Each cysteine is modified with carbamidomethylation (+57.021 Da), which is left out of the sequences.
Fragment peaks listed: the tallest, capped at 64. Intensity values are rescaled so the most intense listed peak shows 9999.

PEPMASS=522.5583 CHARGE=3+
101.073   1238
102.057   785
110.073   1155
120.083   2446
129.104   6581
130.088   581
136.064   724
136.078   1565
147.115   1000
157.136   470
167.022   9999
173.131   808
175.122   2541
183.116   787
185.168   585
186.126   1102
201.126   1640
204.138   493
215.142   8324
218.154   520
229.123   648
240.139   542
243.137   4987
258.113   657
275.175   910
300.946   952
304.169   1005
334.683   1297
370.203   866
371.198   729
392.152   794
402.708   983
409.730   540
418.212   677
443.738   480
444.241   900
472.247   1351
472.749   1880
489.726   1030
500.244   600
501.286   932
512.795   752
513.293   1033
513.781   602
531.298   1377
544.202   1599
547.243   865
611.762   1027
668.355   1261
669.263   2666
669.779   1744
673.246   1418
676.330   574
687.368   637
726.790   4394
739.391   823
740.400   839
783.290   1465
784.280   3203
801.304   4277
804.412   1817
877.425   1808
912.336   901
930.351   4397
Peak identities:
y1	175.122
y7++	489.726
y8++	547.243
y9++	611.762
y11++	726.790
b2	229.123
a2	201.126
immonium E	102.057
Assignment: LDDEDEMEEERR (probable)
Elemental formula: C60H96N18O29S; Calculated mass: 1564.6311 Da; Precursor error: +14.0 ppm; Explained intensity: 12%; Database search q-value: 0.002; Order not shown by the fragments: E6-R11

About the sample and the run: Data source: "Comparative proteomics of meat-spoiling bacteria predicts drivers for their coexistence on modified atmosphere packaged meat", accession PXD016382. Sample details: material: bacterial cells; medium: meat simulation medium; time: exponential growth phase. Digested with trypsin. The measurements used Q Exactive HF-X as the mass spectrometer and HCD for fragmentation.